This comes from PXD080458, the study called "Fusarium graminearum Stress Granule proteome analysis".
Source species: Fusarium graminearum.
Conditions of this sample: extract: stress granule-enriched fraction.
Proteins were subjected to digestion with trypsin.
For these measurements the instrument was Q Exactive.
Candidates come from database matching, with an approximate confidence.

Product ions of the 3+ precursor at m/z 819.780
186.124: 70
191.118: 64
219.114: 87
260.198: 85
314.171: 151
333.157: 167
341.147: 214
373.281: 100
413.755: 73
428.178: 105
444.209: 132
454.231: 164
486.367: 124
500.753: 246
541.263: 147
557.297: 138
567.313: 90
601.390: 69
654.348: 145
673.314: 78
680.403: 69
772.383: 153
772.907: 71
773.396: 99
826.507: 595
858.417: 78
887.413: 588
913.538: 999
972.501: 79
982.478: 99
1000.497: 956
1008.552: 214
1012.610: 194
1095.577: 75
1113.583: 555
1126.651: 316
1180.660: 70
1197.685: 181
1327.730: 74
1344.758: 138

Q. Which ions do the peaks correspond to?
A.
- y8, 913.538
- b10, 1000.497
- y7, 826.507
- b9, 887.413
- b11, 1113.583
- y10, 1126.651
- b10(2+), 500.753
- int. PQD, 341.147
- y9, 1012.610
- y11, 1197.685
- int. FAN, 333.157
- int. PQDI, 454.231
- b8, 772.383
- b11(2+), 557.297
- y12, 1344.758
- b9(2+), 444.209
- y4, 486.367
- int. SPQD, 428.178
- y3, 373.281
- b10-H2O, 982.478
- int. PQDIL, 567.313
- int. FA, 219.114
- y2, 260.198
- a10, 972.501
- b7, 673.314
- b11-H2O, 1095.577
- y12-NH3, 1327.730
- y7(2+), 413.755
- b15(2+), 772.907
- y11-NH3, 1180.660
- int. PQDILL, 680.403
- y5, 601.390
- int. FA-CO, 191.118

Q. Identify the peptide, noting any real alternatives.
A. AAGDKTEVDLIFANVSPQDILLK (99%)

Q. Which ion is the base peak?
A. m/z 913.538 is y8: the last 8 residues (SPQDILLK), charge 1+.

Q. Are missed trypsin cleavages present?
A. The chain stayed uncut after K5, which makes 1.

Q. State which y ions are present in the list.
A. y2, y3, y4, y5, y7, y8, y9, y10, y11 and y12.